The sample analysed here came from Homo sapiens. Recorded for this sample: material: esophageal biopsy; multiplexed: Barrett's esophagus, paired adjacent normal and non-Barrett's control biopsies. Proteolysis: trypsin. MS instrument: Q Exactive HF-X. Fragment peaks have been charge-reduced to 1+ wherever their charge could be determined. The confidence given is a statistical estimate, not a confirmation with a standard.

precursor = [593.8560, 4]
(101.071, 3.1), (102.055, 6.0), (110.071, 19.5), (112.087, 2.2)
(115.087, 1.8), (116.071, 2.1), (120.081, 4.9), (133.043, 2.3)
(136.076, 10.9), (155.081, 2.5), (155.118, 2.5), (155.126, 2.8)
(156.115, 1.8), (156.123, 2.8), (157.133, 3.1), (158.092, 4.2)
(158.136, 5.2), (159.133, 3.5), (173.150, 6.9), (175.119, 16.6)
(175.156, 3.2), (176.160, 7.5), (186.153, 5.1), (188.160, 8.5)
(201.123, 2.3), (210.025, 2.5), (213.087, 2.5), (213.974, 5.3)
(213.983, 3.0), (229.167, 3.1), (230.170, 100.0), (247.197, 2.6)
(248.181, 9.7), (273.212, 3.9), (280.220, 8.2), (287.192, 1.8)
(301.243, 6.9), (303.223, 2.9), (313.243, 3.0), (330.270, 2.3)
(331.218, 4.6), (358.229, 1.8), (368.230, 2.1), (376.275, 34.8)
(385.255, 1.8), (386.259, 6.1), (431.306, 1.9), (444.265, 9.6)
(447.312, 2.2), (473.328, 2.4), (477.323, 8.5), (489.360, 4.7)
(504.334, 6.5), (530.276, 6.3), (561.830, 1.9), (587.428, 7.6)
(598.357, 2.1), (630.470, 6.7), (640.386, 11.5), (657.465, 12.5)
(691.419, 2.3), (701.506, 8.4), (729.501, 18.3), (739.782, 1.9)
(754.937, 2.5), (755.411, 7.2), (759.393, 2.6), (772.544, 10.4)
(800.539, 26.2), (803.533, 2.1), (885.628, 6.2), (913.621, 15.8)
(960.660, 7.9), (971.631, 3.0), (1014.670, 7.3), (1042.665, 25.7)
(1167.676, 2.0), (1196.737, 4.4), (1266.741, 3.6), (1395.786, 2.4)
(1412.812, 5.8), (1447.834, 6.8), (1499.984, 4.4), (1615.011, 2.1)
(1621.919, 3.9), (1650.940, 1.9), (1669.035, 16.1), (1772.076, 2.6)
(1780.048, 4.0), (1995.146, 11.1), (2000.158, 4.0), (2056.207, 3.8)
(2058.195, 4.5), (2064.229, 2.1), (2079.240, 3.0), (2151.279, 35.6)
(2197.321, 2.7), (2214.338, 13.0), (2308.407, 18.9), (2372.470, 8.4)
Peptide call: [+229.1629]-K[+229.1629]AAALEAM[+15.9949]K[+229.1629]DYTK[+229.1629] (confidence 99%)
Modified residues: a TMT 6/10/11-plex tag on the N-terminus, a TMT 6/10/11-plex tag on K1, oxidation on M8, a TMT 6/10/11-plex tag on K9 and a TMT 6/10/11-plex tag on K13
Share of listed intensity explained: 46%
Bond coverage: 9 of 12
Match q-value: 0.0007
Protein match: Stress-induced-phosphoprotein 1 (STIP1, P31948)
Position in protein: 434-446
Protein's organism: Homo sapiens
Matched peaks: whole tag = 230.17, y1 = 376.28, b4 = 800.54, b6 = 1042.67, b3 = 729.50, b10-64 = 1669.04, b5 = 913.62, y3 = 640.39, imm Y = 136.08, a4 = 772.54, y2 = 477.32, a3 = 701.51, b1 = 587.43, a6 = 1014.67, y4 = 755.41, a2 = 630.47, a5 = 885.63, imm E = 102.06, b8-64 = 1196.74, y7-64 = 1266.74, y8-64 = 1395.79, y11-64 = 1650.94